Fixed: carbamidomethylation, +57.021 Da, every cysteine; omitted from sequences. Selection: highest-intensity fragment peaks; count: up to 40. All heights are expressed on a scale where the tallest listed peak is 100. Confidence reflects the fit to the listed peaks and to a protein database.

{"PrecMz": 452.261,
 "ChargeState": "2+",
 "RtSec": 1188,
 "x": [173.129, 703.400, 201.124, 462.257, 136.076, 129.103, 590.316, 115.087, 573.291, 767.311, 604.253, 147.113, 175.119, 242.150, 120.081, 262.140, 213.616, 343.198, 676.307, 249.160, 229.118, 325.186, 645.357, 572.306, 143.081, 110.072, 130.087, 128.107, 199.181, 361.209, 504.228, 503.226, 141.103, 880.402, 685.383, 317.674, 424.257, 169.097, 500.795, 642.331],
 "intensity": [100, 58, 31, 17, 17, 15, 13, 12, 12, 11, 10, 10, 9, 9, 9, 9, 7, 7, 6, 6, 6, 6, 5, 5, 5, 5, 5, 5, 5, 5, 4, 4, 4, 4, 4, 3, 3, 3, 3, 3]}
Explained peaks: y(1) +K = 147.113, y(2) +D = 262.140, y(3) +V = 361.209, y(4) +T = 462.257, y(5) +Q = 590.316, y(6) +I = 703.400, b(2) +SI = 201.124, y(1)-H2O = 129.103, y(1)-NH3 = 130.087, y(3)-H2O = 343.198, y(5)-H2O = 572.306, y(5)-NH3 = 573.291, y(6)-H2O = 685.383, b(4)-H2O = 424.257, a(2) = 173.129, int. IQ = 242.150
Rank 1: SIIQTVDK (near certain)
Elemental formula: C39H70N10O14; Calculated monoisotopic mass: 902.5073 Da; Matched intensity: 67%; Cleavages seen: 6 of 7; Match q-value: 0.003; Order taken from the database: S1-I2

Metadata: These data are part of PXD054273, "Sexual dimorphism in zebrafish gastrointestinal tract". Sample organism: Danio rerio. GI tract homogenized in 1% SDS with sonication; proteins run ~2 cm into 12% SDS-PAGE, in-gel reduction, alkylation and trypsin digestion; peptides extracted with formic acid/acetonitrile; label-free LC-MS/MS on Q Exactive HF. The enzyme used for digestion was trypsin. Setup: Q Exactive HF, HCD.